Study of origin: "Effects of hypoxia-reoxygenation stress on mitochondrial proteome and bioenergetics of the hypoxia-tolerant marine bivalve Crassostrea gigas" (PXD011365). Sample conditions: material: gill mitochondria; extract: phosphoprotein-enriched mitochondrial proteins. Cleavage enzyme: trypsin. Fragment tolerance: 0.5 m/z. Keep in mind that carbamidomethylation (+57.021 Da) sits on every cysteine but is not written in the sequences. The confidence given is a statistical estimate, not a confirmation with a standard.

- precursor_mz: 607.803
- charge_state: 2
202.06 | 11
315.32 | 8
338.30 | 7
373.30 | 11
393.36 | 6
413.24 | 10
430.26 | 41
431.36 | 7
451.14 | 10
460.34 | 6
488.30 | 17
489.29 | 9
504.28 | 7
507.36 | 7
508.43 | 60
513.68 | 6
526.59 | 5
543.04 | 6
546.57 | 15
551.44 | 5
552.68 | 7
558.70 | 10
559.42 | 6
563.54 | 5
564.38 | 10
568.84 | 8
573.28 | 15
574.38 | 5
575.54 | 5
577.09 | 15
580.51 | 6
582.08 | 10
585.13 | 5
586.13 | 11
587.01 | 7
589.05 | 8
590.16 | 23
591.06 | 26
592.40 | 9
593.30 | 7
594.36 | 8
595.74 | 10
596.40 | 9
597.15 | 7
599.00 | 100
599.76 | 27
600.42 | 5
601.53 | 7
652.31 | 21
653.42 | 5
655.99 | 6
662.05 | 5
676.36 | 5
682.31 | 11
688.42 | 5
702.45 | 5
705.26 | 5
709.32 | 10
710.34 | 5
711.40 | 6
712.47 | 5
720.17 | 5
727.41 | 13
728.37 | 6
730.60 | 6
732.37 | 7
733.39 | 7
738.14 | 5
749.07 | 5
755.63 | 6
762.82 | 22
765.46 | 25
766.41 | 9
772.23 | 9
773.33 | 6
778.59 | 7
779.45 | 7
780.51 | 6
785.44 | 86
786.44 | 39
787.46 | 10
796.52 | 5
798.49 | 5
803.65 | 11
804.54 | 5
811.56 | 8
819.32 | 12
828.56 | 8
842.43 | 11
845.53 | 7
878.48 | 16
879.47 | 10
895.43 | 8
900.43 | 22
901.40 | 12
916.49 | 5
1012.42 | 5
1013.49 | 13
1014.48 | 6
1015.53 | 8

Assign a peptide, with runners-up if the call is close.
SNLDPSLDPTR
Conf.: confident, 99%

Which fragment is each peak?
373.30  y3
488.30  y4
688.42  y6
785.44  y7
900.43  y8
1013.49  y9
564.38  y10²⁺
202.06  b2
315.32  b3
430.26  b4
727.41  b7
842.43  b8
413.24  b4-NH3
709.32  b7-H2O
599.00  p-H2O²⁺
431.36  b4 isotope
728.37  b7 isotope
786.44  y7 isotope
901.40  y8 isotope
1014.48  y9 isotope

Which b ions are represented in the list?
b2, b3, b4, b7 and b8.

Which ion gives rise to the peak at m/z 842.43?
m/z 842.43: b8, the first 8 residues (SNLDPSLD), charge 1+.